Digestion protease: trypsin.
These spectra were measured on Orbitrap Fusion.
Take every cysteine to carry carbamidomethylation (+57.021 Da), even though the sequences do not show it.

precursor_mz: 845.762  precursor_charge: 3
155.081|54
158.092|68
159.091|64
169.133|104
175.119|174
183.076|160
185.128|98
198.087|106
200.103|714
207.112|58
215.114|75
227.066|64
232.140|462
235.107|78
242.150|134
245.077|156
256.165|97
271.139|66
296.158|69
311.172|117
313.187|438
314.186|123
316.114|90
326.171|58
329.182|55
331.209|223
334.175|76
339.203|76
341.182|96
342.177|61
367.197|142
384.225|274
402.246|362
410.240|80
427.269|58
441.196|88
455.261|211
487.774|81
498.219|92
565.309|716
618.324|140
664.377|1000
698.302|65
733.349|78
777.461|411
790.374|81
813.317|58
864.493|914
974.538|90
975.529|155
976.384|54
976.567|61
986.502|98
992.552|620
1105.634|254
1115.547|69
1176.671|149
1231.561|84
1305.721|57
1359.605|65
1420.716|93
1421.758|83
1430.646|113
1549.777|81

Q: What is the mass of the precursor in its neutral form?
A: 2534.264 Da; that is (m/z − 1.00728) times 3.

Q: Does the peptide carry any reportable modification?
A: No reportable modification.

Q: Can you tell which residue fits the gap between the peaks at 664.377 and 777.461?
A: Observed difference: 113.084. Matching residue: leucine or isoleucine (L/I). Residue mass: 113.084.

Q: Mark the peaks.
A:
175.12: y1
232.14: y2
331.21: y3
402.25: y4
565.31: y5
664.38: y6
777.46: y7
864.49: y8
992.55: y9
1105.63: y10
1176.67: y11
1305.72: y12
1549.78: y14
200.10: b2
313.19: b3
384.23: b4
455.26: b5
618.32: b6
733.35: b7
790.37: b8
986.50: b10
1359.61: b13
1430.65: b14
158.09: y1-NH3
215.11: y2-NH3
314.19: y3-NH3
974.54: y9-H2O
975.53: y9-NH3
487.77: y9-H2O²⁺
183.08: b2-NH3
296.16: b3-NH3
367.20: b4-NH3
427.27: a5
155.08: int(GP)
185.13: int(LA)
207.11: int(AY-CO)
227.07: int(ED-H2O)
235.11: int(AY)
242.15: int(QL)
245.08: int(ED)
256.17: int(LAA)
311.17: int(LQS-H2O)
316.11: int(DEA)
326.17: int(PVE)
329.18: int(LQS)
334.18: int(VYA)
441.20: int(PVED)

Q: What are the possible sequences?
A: AQLAAYDGPVEDEALQSIVYAVGR (0.99)

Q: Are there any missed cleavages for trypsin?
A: There are none.

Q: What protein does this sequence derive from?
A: Lysine--tRNA ligase (lysS, Q5LW87, Ruegeria pomeroyi), residues 474 to 497.

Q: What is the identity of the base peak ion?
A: The signal at m/z 664.377 corresponds to y6, namely the last 6 residues (VYAVGR), charge 1+.